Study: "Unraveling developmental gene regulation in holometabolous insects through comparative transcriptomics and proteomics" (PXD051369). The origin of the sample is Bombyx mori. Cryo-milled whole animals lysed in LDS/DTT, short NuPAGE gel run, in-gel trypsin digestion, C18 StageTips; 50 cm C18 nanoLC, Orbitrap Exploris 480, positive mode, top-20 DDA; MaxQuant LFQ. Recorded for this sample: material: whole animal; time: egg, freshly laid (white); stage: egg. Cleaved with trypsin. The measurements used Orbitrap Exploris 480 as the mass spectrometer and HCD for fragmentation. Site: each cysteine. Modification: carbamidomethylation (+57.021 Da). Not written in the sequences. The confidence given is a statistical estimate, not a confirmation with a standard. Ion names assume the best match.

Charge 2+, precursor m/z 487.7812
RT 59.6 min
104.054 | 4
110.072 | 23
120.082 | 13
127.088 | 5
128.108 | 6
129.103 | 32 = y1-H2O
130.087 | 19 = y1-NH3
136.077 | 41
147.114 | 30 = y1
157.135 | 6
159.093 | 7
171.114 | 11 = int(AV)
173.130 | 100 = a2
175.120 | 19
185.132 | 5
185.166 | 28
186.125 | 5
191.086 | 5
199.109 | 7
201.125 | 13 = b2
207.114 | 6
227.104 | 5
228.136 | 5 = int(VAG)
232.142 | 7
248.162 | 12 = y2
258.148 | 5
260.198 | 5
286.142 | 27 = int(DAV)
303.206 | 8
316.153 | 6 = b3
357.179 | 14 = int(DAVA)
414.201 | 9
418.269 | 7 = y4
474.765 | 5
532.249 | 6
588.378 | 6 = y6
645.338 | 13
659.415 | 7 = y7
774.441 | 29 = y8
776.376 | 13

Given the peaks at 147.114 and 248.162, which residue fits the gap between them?
The spacing of 101.048 matches threonine (T), whose residue mass is 101.048.

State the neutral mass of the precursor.
973.548 Da; that is (m/z − 1.00728) times 2.

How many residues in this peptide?
Length: 10 residues.

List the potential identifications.
SIDAVAGITK
Confidence in the match: 0.99

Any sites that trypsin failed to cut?
There are none.

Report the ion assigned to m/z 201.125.
The ion at m/z 201.125 is b2, corresponding to the first 2 residues (SI), charge 1+.

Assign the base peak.
The identity of the m/z 173.130 peak is a2: the first 2 residues (SI), charge 1+, minus CO.